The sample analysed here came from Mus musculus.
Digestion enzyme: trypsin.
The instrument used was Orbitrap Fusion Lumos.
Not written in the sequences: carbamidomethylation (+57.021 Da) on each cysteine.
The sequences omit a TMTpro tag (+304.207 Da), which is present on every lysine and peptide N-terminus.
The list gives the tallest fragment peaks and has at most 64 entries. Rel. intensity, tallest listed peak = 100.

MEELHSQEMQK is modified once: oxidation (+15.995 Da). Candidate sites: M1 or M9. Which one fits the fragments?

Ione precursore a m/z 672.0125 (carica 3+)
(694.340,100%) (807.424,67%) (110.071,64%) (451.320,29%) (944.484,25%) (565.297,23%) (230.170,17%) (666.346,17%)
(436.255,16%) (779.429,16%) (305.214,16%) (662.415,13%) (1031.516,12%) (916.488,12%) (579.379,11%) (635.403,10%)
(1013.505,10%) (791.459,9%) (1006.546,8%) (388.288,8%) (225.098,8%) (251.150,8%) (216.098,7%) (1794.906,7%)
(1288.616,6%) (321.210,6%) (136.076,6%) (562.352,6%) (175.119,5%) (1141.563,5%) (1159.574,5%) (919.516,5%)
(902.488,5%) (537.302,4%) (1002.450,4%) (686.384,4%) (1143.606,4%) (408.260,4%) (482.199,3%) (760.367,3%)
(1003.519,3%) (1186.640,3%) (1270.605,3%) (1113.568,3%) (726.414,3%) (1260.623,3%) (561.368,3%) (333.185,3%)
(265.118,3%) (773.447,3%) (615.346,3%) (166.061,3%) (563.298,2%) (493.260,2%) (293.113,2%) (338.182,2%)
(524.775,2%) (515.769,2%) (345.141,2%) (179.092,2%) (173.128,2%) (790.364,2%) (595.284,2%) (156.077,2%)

On the basis of b3 at 694.340, b4 at 807.424 and b5 at 944.484, the site that fits is M9, not M1. The modification is on M9: MEELHSQEM(+15.99)QK.

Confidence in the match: 0.99
Fragment assignments: 451.320 [y1]; 579.379 [y2]; 726.414 [y3]; 436.255 [b1]; 565.297 [b2]; 694.340 [b3]; 807.424 [b4]; 944.484 [b5]; 1031.516 [b6]; 1159.574 [b7]; 1288.616 [b8]; 561.368 [y2-H2O]; 562.352 [y2-NH3]; 662.415 [y3-CH4SO]; 791.459 [y4-CH4SO]; 919.516 [y5-CH4SO]; 1006.546 [y6-CH4SO]; 1143.606 [y7-CH4SO]; 1013.505 [b6-H2O]; 1141.563 [b7-H2O]; 1270.605 [b8-H2O]; 408.260 [a1]; 537.302 [a2]; 779.429 [a4]; 916.488 [a5]; 1003.519 [a6]; 1260.623 [a8]; 216.098 [SQ internal]; 225.098 [HS internal]; 251.150 [LH internal]; 338.182 [LHS internal]; 345.141 [SQE internal]; 482.199 [HSQE internal]; 110.071 [imm(H)]; 305.214 [whole tag]